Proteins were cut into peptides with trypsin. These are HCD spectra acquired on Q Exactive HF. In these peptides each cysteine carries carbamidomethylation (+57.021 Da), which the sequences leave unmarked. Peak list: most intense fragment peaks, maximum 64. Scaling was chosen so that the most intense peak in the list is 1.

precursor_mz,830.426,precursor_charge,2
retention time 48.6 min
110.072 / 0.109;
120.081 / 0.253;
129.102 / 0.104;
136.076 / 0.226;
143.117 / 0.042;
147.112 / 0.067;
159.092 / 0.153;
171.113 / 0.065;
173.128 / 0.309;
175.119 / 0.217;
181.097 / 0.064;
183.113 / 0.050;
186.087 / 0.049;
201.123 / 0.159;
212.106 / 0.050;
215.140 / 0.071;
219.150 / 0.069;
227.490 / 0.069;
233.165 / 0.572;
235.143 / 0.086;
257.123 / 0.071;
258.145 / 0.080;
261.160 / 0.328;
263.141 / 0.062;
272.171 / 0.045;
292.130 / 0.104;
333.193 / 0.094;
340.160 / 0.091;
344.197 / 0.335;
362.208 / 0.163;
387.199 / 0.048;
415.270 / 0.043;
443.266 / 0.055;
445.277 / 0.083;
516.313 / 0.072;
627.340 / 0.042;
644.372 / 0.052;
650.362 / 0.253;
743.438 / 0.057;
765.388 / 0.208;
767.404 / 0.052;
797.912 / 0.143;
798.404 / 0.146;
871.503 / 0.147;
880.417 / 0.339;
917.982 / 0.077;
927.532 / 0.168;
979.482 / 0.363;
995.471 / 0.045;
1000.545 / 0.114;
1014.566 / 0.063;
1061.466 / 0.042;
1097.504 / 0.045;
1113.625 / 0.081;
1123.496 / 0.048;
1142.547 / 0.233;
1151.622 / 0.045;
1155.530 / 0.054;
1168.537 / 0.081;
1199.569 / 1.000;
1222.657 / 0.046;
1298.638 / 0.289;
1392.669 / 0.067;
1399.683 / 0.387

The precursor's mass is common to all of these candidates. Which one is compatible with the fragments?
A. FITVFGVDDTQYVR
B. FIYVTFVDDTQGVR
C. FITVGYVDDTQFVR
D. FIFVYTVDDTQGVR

Option C, FITVGYVDDTQFVR. Matched fragment ions of the b and y series: 7 for A, 3 for B, 11 for C and 3 for D.

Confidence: 0.99
Annotated peaks: 1199.569 (y10) | 233.165 (a2) | 1399.683 (y12) | 979.482 (y8) | 880.417 (y7) | 344.197 (b3-H2O) | 261.160 (b2) | 173.128 (int TV-CO) | 1298.638 (y11) | 650.362 (y5) | 120.081 (imm. F) | 1142.547 (y9) | 136.076 (imm. Y) | 175.119 (y1) | 765.388 (y6) | 362.208 (b3) | 201.123 (int TV) | 235.143 (int YV-CO) | 258.145 (int TVG) | 215.140 (int IT) | 263.141 (int YV) | 443.266 (b4-H2O) | 183.113 (int TV-H2O)
Further peaks fit a co-eluting peptide: AGQTVTVWAAGAGVAHSPPSTLVWK/3 at m/z 831.11, with 147.112 (y1) | 257.123 (b3) | 333.193 (y2) | 927.532 (y8) | 1014.566 (y9) | 1151.622 (y10) | 1222.657 (y11)